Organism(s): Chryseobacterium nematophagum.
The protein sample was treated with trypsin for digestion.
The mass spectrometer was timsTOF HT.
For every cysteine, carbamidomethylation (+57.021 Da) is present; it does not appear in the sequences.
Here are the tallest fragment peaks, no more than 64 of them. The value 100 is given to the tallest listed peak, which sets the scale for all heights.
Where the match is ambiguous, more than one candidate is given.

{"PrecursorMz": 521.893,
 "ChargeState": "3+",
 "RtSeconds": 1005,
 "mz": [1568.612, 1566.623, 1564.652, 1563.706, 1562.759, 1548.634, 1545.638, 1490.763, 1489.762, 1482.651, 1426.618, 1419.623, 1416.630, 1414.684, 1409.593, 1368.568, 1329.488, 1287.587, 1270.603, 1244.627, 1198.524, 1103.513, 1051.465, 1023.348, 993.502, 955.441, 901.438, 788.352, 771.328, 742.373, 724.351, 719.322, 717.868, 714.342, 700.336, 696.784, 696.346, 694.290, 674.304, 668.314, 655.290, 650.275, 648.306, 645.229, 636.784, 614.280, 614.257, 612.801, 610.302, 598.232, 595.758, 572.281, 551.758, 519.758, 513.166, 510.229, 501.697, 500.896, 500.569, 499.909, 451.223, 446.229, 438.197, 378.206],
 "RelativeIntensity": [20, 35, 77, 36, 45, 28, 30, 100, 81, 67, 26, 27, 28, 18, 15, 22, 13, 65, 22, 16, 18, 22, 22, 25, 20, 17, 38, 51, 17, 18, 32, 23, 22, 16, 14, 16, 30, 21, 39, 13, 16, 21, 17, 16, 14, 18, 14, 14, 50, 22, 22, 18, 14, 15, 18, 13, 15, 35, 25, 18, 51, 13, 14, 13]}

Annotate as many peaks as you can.
451.223 = y7^2, 519.758 = y9-64^2, 551.758 = y9^2, 645.229 = b6-18, 674.304 = y5, 724.351 = y6-64, 771.328 = y6-17, 788.352 = y6, 901.438 = y7, 1287.587 = y11, 1416.630 = y12

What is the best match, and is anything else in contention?
- M(+15.99)EANSNLNM(+15.99)NHTR (firm)

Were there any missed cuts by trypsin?
None were missed.

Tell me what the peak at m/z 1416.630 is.
The signal at m/z 1416.630 corresponds to y12, namely the last 12 residues (EANSNLNMNHTR), charge 1+.